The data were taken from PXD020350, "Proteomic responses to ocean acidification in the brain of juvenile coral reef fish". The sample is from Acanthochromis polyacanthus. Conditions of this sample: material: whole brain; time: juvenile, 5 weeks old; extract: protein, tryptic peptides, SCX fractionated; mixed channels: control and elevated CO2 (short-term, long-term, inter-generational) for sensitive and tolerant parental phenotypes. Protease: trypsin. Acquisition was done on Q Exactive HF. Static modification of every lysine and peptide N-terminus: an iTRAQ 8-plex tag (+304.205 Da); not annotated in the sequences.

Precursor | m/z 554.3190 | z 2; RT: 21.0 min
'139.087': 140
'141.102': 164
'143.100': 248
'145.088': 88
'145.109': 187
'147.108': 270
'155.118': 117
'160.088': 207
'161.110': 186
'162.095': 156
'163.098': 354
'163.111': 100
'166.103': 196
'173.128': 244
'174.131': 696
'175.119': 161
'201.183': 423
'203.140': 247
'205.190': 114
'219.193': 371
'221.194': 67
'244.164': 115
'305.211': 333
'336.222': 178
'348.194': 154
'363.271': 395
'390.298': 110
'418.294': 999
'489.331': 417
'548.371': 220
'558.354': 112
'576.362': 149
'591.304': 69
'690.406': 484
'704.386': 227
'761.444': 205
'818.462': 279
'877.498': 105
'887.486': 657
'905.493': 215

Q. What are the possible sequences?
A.
1. IASNAGSIA - 99%

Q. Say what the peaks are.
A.
y2	203.14
cleaved tag	305.21
a1	390.30
b1	418.29
b2	489.33
a3	548.37
b3-H2O	558.35
b3	576.36
b4	690.41
b5	761.44
b6	818.46
a7	877.50
b7-H2O	887.49
b7	905.49

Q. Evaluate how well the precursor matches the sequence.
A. Theoretical m/z = 554.3192, thus error = -0.4 ppm.

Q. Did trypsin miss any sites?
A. No, none.

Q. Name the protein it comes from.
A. Large ribosomal subunit protein uL14 (A0A3Q1FSZ7), residues 135 to 143; the same sequence is also encoded elsewhere (other genes: 1).

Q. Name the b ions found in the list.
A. b1, b2, b3, b4, b5, b6 and b7.